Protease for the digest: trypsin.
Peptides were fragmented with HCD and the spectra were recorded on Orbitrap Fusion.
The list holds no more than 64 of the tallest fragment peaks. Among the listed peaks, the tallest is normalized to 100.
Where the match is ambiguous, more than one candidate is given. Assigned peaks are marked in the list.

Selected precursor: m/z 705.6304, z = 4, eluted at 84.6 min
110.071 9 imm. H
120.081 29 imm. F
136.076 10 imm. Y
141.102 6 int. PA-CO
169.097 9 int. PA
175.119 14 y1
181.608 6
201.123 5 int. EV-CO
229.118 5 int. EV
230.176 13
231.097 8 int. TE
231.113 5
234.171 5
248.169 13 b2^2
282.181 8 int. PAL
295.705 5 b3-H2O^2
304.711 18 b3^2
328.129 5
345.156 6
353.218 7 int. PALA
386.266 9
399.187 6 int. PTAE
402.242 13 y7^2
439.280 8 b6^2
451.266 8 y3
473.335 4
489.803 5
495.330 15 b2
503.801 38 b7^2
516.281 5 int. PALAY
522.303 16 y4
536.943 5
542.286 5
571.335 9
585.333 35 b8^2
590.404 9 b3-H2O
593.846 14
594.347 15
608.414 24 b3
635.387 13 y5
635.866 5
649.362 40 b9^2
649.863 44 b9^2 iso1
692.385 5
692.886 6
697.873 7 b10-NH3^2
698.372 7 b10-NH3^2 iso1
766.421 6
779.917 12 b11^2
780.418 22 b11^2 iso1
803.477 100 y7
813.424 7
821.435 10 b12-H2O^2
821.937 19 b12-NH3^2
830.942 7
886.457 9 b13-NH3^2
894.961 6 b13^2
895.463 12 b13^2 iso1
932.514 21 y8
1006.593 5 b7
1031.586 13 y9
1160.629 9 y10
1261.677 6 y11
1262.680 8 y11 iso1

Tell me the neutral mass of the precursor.
2818.492 Da; that is (m/z − 1.00728) times 4.

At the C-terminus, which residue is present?
Arginine, i.e. R.

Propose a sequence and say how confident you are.
HK(tmt)IPTAEYQNFTEVEPALAYLR - 0.99